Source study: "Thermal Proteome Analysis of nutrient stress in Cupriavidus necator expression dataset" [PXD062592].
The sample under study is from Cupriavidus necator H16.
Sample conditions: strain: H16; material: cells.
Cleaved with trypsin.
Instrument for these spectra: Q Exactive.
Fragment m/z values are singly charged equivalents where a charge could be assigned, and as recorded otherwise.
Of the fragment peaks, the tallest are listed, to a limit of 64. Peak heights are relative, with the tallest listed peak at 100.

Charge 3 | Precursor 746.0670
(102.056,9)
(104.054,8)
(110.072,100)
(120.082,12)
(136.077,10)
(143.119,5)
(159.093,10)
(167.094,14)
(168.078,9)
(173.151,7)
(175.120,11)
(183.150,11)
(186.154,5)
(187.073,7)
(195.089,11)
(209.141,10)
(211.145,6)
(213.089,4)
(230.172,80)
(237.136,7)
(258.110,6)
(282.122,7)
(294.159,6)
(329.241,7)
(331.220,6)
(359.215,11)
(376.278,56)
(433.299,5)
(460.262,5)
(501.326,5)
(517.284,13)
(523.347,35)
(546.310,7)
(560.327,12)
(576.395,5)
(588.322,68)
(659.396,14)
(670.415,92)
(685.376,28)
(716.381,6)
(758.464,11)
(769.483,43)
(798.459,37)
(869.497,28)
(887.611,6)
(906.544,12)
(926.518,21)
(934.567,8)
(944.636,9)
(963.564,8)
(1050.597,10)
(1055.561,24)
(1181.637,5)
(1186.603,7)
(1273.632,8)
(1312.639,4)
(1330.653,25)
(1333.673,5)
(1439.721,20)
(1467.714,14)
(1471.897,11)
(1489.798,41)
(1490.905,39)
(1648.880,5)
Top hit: (tmt)-ETGAPIAGEMSGHVFFK(tmt) - 99%
Mods: a TMT 6/10/11-plex tag on the N-terminus and a TMT 6/10/11-plex tag on K17
Explained intensity: 79%
Bonds covered: 16 of 16
Precursor neutral mass: 2235.179 Da
Order taken from the database: none
Peak annotations:
imm(E)	102.056
imm(M)	104.054
imm(H)	110.072
imm(F)	120.082
int. GH-CO	167.094
int. PI-CO	183.150
int. GE	187.073
int. GH	195.089
int. HV-CO	209.141
int. PI	211.145
intact tag	230.172
int. HV	237.136
int. AGE	258.110
int. SGH	282.122
int. GHV	294.159
a1	331.220
b1	359.215
y1	376.278
b2	460.262
b3	517.284
y2	523.347
a4	560.327
b4	588.322
y3	670.415
b5	685.376
y4	769.483
b6	798.459
b7	869.497
y5	906.544
b8	926.518
y6	963.564
y7	1050.597
b9	1055.561
y8	1181.637
b10	1186.603
b11	1273.632
b12-H2O	1312.639
b12	1330.653
a13	1439.721
b13	1467.714
y13	1648.880